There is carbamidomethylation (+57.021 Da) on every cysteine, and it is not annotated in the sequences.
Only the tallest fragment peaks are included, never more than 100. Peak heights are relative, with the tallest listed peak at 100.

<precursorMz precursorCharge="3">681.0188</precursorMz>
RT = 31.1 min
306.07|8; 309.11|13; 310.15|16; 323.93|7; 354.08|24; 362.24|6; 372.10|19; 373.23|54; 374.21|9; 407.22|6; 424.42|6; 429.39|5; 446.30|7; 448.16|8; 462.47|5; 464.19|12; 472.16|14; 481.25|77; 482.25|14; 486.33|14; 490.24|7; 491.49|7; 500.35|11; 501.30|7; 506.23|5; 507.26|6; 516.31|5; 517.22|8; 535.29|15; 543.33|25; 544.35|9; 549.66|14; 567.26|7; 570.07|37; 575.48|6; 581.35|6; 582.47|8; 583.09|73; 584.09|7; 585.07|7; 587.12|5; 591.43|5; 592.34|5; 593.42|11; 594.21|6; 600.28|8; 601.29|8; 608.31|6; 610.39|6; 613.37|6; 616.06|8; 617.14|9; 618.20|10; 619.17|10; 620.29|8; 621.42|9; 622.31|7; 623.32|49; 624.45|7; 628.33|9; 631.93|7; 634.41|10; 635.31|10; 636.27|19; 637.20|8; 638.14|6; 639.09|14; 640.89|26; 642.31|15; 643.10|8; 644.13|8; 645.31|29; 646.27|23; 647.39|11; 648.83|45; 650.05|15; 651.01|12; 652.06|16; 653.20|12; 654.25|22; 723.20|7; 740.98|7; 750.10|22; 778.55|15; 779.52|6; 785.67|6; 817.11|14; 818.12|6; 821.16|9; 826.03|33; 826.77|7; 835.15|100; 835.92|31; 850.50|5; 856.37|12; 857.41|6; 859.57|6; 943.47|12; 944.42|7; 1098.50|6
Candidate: SSPARPASSSAVSGQQGLPTR [99%]
PTMs: none
Molecular formula: C83H141N29O31
Theoretical neutral mass: 2040.0348 Da
Precursor error: -0.1 ppm
Bond coverage: 8 of 20
Measured neutral mass: 2040.035 Da
Peak assignments:
373.23: y3 +PTR
486.33: y4 +L
543.33: y5 +G
856.37: y8 +GQQ
943.47: y9 +S
601.29: y12++ +SAV
623.32: y19+++
500.35: b11++
1098.50: b12 +V
549.66: b12++
593.42: b13++ +S
750.10: b16++ +GQQ
778.55: b17++ +G
835.15: b18++ +L
481.25: b5-H2O
826.03: b18-H2O++
374.21: y3 13C
482.25: b5-H2O 13C
544.35: y5 13C
857.41: y8 13C
944.42: y9 13C

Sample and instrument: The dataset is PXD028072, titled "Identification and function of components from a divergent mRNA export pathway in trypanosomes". The sample analysed here came from Trypanosoma cruzi Dm28c. Experimental condition: strain: Dm28c; treatment: pull-down bait TcSub2. The sample was digested using trypsin. Data were collected on LTQ Orbitrap XL ETD. Fragment m/z values are accurate only to about 0.5.